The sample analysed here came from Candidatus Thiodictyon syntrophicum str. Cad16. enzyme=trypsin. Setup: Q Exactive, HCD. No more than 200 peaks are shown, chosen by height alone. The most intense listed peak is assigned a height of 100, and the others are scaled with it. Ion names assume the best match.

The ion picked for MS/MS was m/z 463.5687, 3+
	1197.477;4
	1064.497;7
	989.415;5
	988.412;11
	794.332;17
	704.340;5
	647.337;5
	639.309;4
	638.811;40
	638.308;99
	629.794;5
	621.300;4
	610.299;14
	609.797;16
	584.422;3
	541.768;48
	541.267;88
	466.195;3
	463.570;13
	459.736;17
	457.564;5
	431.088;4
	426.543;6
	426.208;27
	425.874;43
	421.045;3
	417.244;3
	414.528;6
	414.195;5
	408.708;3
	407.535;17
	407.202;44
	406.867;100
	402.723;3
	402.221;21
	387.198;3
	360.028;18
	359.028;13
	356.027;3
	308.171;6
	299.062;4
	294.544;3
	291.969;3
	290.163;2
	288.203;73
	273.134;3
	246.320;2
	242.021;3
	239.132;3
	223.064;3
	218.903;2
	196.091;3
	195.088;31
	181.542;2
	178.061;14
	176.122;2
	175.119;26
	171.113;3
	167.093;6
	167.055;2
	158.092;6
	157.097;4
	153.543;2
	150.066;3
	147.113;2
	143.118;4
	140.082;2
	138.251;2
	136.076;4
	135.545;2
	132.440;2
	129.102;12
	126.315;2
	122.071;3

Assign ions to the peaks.
136.076 [imm. Y], 143.118 [a2+], 158.092 [y1-NH3+], 167.093 [internal GH-CO], 171.113 [b2+], 175.119 [y1+], 176.122 [y1+ M+1], 195.088 [internal GH], 196.091 [internal GH M+1], 288.203 [y2+], 290.163 [b3-H2O+], 308.171 [b3+], 387.198 [internal RET], 402.221 [y6++], 402.723 [y6++ M+1], 406.867 [y9+++], 407.202 [y9+++ M+1], 407.535 [y9+++ M+2], 417.244 [y3+], 425.874 [y10+++], 426.208 [y10+++ M+1], 426.543 [y10+++ M+2], 457.564 [prec-H2O+++], 459.736 [y7++], 463.570 [prec+++], 541.267 [y8++], 541.768 [y8++ M+1], 609.797 [y9++], 610.299 [y9++ M+1], 629.794 [y10-NH3++], 638.308 [y10++], 638.811 [y10++ M+1], 639.309 [y10++ M+2], 647.337 [y5+], 1064.497 [y8-NH3+]

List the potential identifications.
IGHYDRETEIR
Certainty: 0.99